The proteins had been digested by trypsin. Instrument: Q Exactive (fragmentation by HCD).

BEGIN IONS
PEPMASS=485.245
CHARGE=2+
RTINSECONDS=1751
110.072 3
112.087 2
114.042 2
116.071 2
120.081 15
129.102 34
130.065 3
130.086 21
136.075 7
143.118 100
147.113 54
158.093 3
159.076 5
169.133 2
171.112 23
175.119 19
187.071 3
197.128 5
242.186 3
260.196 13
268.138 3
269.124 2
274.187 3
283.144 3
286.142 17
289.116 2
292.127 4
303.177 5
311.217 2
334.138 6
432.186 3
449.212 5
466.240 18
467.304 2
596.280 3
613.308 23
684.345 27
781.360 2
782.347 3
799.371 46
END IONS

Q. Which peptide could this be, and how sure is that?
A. GIDAFYQR
Match probability: 0.99

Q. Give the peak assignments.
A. 143.118 (a2), 799.371 (y6), 684.345 (y5), 613.308 (y4), 171.112 (b2), 175.119 (y1), 466.240 (y3), 286.142 (b3), 120.081 (imm(F)), 136.075 (imm(Y)), 334.138 (internal DAF), 303.177 (y2), 449.212 (y3-NH3), 159.076 (internal DA-CO), 292.127 (internal YQ), 158.093 (y1-NH3), 187.071 (internal DA), 782.347 (y6-NH3), 596.280 (y4-NH3), 781.360 (y6-H2O), 112.087 (imm(R-NH3))

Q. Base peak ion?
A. Peak at m/z 143.118, assigned a2: the first 2 residues (GI), charge 1+, minus CO.

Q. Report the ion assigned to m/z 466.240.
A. It is y3 at m/z 466.240: the last 3 residues (YQR), charge 1+.

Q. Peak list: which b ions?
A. b2 and b3.